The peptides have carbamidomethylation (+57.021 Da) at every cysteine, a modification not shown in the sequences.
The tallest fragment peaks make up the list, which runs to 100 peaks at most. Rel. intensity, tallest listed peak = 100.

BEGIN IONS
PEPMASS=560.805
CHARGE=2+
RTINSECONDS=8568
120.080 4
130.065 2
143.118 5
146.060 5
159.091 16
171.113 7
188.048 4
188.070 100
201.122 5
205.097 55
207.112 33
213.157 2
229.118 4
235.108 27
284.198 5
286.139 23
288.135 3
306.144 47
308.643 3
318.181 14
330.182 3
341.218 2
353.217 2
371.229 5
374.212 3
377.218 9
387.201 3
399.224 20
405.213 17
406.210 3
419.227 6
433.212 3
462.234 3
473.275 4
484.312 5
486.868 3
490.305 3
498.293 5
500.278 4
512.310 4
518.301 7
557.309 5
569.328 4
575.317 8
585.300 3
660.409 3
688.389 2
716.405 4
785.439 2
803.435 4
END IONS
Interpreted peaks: y1 at 205.097 | b3 at 286.139 | a4 at 405.213 | imm(W) at 159.091 | y2 at 318.181 | b2 at 171.113 | y4 at 518.301 | a2 at 143.118 | int. GLSI at 371.229 | y4-H2O at 500.278 | imm(F) at 120.080 | b8 at 803.435 | b4 at 433.212 | b6-H2O at 585.300 | y6 at 688.389
Match: AVDFGLSILW
Confidence: 0.80
Next best: AVDFGLISLW, probability 0.20
The peaks leave doubt about the order of one residue pair.
Observed mass: 1119.595 Da

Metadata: The specimen is from Cricetulus griseus. Experimental condition: strain: CHO-K1 (monoclonal antibody producing); material: cells; medium: SFM-II; treatment: 37 °C (no shift). The digesting enzyme was trypsin. Which instrument and fragmentation? Orbitrap Eclipse and HCD.